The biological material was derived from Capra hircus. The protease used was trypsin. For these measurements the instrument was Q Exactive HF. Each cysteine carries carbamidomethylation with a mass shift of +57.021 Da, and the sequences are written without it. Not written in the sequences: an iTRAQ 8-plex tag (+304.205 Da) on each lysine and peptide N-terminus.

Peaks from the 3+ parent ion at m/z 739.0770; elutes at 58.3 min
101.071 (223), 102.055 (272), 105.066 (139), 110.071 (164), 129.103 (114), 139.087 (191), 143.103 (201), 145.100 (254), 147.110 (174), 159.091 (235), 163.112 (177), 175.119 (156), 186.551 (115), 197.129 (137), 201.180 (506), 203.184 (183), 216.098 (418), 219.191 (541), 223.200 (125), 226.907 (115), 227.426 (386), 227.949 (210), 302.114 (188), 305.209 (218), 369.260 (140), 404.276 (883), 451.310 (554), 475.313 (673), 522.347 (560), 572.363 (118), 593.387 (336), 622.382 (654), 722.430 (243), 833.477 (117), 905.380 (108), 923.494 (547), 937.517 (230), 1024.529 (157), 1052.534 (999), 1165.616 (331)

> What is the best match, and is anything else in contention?
VAFWN(deam)ELLSQEAAK (prob. 0.98)

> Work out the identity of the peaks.
1052.53 [b6] | 404.28 [b1] | 475.31 [b2] | 622.38 [b3] | 522.35 [y2] | 451.31 [y1] | 923.49 [b5] | 216.10 [int. SQ] | 593.39 [y3] | 1165.62 [b7] | 102.06 [immonium E] | 722.43 [y4] | 159.09 [immonium W] | 937.52 [y6] | 101.07 [immonium Q] | 305.21 [tag ion] | 1024.53 [a6]

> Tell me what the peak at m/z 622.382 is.
What appears at m/z 622.382 is b3, namely the first 3 residues (VAF), charge 1+.

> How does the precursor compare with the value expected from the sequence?
Using the theoretical m/z of 739.0788, one obtains an error of -2.4 ppm.

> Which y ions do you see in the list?
y1, y2, y3, y4 and y6.

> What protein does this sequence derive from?
Carboxylic ester hydrolase (LOC102188340, A0A452G5N9), residues 529 to 542; number of other genes with the same peptide: 2.